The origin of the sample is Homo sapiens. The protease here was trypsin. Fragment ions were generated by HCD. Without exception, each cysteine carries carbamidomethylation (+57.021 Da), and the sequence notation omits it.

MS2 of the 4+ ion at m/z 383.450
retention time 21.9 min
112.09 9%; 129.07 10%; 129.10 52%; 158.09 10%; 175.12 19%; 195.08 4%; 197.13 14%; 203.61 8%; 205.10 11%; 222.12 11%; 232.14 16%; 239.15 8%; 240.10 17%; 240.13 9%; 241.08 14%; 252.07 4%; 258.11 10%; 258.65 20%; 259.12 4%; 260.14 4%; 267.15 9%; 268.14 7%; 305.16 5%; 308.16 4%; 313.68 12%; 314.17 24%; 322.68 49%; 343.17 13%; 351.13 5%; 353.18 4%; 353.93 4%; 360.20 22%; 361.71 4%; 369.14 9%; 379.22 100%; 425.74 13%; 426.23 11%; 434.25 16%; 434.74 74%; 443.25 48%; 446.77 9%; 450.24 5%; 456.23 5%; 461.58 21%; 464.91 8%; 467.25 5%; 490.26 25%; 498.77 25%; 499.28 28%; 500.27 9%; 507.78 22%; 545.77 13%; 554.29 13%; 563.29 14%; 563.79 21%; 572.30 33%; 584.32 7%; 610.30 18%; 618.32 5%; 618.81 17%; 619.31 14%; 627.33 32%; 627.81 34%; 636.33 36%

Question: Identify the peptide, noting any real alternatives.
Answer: MKQEEQLQRQGR 99%

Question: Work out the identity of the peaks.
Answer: y1 175.12 | y2 232.14 | y3 360.20 | y4 2+ 258.65 | y5 2+ 322.68 | y6 2+ 379.22 | y7 2+ 443.25 | y8 2+ 507.78 | y9 2+ 572.30 | y10 2+ 636.33 | y11 3+ 467.25 | b2 260.14 | b4 2+ 259.12 | y1-NH3 158.09 | y3-NH3 343.17 | y5-NH3 627.33 | y5-NH3 2+ 314.17 | y7-NH3 2+ 434.74 | y8-H2O 2+ 498.77 | y9-H2O 2+ 563.29 | y9-NH3 2+ 563.79 | y10-NH3 2+ 627.81 | internal QE-H2O 240.10 | internal QE 258.11 | Imm-R-NH3 112.09